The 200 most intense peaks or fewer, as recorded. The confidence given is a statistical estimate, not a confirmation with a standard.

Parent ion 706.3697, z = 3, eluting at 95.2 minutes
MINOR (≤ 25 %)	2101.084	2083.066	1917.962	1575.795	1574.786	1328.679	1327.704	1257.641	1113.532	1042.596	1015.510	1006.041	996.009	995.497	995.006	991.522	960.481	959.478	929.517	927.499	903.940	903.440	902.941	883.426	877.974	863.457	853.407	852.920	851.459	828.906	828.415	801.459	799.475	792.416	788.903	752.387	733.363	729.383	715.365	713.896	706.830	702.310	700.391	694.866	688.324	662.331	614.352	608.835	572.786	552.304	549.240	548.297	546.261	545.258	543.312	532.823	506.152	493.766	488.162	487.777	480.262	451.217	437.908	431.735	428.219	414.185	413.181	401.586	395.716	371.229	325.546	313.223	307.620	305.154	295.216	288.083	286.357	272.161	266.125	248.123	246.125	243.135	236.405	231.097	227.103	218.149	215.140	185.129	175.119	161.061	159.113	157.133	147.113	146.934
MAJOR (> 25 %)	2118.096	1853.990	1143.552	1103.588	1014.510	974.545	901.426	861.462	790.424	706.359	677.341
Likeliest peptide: KALTEAN(+0.98)GDIELAIENMRK [99%]
Order not shown by the fragments: T4-E5, G8-D9, N16-R18
Peak labels:
mz,ion
147.113,y1+
157.133,AL-CO internal
185.129,AL internal
215.140,LT internal
231.097,TE internal
243.135,IE internal
272.161,b5++
288.083,N(+0.98)GD internal
295.216,b3-H2O+
313.223,b3+
395.716,y6++
451.217,b9++
487.777,y8++
543.312,b5+
548.297,y4+
552.304,y9++
608.835,y10++
614.352,b6+
677.341,y5+
694.866,y12++
729.383,b7+
790.424,y6+
861.462,y7+
901.426,b9+
902.941,y16++
903.440,y16++ isotope
903.940,y16++ 2nd isotope
959.478,y17++
974.545,y8+
995.006,y18++
1014.510,b10+
1015.510,b10+ isotope
1103.588,y9+
1143.552,b11+
1574.786,y14+
1575.795,y14+ isotope
1917.962,y17+

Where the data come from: Origin (species): Salmonella enterica subsp. enterica serovar Typhimurium str. 14028S. Sample conditions: strain: 14028s (NCTC 12023); genotype: wild type; material: whole cell lysate; treatment: growth temperature 20 °C; medium: LB medium. Peptides were generated by digestion with trypsin. The data come from Q Exactive.